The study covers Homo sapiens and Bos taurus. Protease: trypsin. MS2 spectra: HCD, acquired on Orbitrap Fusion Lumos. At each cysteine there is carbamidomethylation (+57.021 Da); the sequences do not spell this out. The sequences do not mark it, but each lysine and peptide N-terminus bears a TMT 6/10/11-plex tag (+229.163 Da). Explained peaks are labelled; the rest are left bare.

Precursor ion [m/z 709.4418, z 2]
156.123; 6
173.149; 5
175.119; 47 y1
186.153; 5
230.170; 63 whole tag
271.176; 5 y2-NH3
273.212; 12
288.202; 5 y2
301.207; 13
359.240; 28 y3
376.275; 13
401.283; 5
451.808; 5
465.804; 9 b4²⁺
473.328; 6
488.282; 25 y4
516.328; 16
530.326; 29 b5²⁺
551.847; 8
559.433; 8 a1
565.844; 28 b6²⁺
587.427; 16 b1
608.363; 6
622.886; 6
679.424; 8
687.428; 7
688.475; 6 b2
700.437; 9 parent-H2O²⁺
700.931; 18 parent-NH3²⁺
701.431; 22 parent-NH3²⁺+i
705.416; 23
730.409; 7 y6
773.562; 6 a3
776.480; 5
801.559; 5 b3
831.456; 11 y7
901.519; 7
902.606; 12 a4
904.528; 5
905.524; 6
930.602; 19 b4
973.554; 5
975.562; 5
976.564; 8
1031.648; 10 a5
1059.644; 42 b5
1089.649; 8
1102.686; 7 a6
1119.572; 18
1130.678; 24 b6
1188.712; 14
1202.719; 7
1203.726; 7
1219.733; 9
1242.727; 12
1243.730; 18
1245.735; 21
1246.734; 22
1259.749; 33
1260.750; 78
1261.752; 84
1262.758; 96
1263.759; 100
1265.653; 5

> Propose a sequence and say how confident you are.
KTLEEAIR - 99%

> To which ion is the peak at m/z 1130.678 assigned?
m/z 1130.678 is due to b6, that is, the first 6 residues (KTLEEA), charge 1+.

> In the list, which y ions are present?
y1, y2, y3, y4, y6 and y7.

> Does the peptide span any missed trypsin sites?
1, on the C-terminal side of K1.